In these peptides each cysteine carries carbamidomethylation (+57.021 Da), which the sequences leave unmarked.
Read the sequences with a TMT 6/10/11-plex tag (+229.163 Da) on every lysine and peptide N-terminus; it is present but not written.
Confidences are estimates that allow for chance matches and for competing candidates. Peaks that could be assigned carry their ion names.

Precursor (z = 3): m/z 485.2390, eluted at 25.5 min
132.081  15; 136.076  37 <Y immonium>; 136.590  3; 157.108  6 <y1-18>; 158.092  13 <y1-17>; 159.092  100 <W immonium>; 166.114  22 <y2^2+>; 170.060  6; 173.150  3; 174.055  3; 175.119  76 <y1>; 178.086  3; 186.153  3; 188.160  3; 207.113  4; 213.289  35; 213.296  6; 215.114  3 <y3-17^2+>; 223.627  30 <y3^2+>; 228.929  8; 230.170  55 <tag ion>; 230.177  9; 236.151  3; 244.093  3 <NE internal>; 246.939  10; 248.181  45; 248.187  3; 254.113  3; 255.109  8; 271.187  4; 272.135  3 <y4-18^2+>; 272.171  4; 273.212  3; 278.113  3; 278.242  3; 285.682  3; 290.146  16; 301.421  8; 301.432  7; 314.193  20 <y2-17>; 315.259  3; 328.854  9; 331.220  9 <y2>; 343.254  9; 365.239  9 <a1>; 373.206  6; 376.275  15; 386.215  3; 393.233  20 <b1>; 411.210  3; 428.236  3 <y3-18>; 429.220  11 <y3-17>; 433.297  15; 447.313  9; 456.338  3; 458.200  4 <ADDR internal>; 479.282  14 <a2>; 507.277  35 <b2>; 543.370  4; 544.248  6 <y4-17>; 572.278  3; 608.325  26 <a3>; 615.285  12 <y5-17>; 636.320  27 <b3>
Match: YNEWADDRR (prob. 0.98)
Modifications: only the fixed ones
Theoretical neutral mass: 1452.6949 Da
Explained intensity: 64%
Cleavages seen: 6 of 8
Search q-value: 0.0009

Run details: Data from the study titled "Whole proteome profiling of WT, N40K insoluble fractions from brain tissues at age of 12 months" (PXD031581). Sample from Mus musculus. Sample conditions: run type: fraction series; material: hippocampus; time: 12 months of age; extract: RIPA-insoluble fraction (8 M urea, 2% SDS); tmt mix: wild type and N40K transgenic; fraction: 30. The peptides result from digestion with trypsin. Instrument: Q Exactive HF; fragmentation: HCD.